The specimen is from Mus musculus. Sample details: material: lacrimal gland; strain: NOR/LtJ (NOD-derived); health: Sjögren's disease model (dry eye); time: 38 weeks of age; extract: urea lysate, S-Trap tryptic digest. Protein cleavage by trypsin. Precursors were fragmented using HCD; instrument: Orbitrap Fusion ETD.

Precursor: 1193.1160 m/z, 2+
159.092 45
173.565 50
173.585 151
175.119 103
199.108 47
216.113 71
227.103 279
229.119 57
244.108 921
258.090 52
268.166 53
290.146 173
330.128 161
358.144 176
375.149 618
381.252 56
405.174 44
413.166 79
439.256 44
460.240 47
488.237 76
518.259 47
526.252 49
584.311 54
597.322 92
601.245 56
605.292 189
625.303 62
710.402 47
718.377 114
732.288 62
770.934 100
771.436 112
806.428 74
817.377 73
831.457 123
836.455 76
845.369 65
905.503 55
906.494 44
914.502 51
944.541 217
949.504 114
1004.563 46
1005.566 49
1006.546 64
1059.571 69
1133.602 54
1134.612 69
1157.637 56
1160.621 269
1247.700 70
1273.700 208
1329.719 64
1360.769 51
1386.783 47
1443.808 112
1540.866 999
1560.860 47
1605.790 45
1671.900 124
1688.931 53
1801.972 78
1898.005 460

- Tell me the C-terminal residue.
  R = arginine.

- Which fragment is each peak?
  175.119	y1
290.146	y2
405.174	y3
518.259	y4
605.292	y5
718.377	y6
831.457	y7
944.541	y8
1059.571	y9
1160.621	y10
1273.700	y11
1386.783	y12
1443.808	y13
1540.866	y14
770.934	y14²⁺
1671.900	y15
836.455	y15²⁺
1898.005	y17
949.504	y17²⁺
244.108	b2
375.149	b3
488.237	b4
845.369	b7
216.113	a2
460.240	a4
817.377	a7
199.108	int. PE-CO
227.103	int. PE
229.119	int. DI
268.166	int. PGL
358.144	int. PEM
381.252	int. PGLI
597.322	int. PGLITD
625.303	int. PEMPGL
159.092	imm W
771.436	y14²⁺ M+1

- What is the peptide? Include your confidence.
  GWMLPEMPGLITDILLSLDDR
Chance of being right: 0.99
Not ruled out: none in contention

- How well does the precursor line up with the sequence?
  Taking 1193.1133 as the calculated m/z, the error equals +2.3 ppm.

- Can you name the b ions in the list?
  b2, b3, b4 and b7.

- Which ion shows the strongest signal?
  m/z 1540.866, ion y14, the last 14 residues (PGLITDILLSLDDR), charge 1+.

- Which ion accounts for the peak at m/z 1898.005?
  Ion: y17. m/z: 1898.005. Corresponds to the last 17 residues (PEMPGLITDILLSLDDR), charge 1+.